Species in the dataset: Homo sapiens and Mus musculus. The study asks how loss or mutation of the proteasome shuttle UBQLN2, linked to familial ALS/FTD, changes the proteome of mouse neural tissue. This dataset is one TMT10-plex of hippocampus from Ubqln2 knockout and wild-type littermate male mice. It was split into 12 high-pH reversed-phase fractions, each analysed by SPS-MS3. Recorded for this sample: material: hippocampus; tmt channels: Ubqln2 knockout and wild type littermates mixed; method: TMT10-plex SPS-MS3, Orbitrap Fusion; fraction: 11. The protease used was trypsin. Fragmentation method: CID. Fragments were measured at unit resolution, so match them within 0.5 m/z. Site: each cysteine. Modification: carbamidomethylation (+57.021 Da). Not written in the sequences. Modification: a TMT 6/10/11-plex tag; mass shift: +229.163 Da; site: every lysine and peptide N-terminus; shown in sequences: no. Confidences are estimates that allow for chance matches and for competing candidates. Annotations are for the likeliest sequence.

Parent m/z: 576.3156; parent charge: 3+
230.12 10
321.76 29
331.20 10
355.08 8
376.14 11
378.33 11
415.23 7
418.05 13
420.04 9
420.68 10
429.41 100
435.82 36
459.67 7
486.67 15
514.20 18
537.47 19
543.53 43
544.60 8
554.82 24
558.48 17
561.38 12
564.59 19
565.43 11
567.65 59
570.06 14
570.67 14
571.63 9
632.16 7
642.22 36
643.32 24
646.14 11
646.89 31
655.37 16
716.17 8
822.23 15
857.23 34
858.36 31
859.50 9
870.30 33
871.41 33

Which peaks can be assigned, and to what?
| m/z | ion |
|---|---|
| 429.41 | y7++ |
| 543.53 | y9++ |
| 435.82 | b6++ |
| 642.22 | b4 |
| 857.23 | y7 |
| 870.30 | b6 |
| 321.76 | b4++ |
| 514.20 | b3 |
| 655.37 | b10++ |
| 486.67 | y8++ |
| 418.05 | y3 |
| 420.04 | y7-H2O++ |
| 632.16 | y5 |
| 415.23 | b2 |

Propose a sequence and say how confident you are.
GQVQLDPQTLQDR
Est. probability: 0.99

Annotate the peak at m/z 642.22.
The ion b4 gives the peak at m/z 642.22; it corresponds to the first 4 residues (GQVQ), charge 1+.

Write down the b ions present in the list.
b2, b3, b4, b6 and b10.